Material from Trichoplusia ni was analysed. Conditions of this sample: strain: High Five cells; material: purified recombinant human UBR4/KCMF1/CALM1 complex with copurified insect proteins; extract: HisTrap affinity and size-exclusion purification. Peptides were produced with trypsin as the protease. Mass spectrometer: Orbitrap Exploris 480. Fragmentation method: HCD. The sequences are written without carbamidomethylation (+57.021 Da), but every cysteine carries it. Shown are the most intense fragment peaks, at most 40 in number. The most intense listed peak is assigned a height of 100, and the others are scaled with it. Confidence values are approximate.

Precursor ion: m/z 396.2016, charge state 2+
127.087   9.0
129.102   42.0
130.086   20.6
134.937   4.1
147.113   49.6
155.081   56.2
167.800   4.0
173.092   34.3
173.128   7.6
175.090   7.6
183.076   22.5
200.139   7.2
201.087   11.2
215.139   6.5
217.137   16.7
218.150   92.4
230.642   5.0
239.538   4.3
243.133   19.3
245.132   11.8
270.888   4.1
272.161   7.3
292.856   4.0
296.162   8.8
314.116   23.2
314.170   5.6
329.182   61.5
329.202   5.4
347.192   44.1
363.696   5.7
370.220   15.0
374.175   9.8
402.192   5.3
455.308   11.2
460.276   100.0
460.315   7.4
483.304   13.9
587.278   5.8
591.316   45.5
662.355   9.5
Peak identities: 147.113 is y1 +K | 218.150 is y2 +A | 347.192 is y3 +E | 460.276 is y4 +L | 230.642 is y4^2+ | 591.316 is y5 +M | 296.162 is y5^2+ | 662.355 is y6 +A | 201.087 is b2 +EA | 129.102 is y1-H2O | 130.086 is y1-NH3 | 200.139 is y2-H2O | 329.182 is y3-H2O | 183.076 is b2-H2O | 314.116 is b3-H2O | 173.092 is a2 | 215.139 is internal LE-CO | 217.137 is internal ML-CO | 243.133 is internal LE | 245.132 is internal ML | 314.170 is internal LEA | 374.175 is internal MLE
Best hit: EAMLEAK (confidence 0.99)
Molecular formula: C33H58N8O12S; Theoretical neutral mass: 790.3895 Da; Mass error: -1.1 ppm; Intensity explained: 78%; Observed mass: 790.389 Da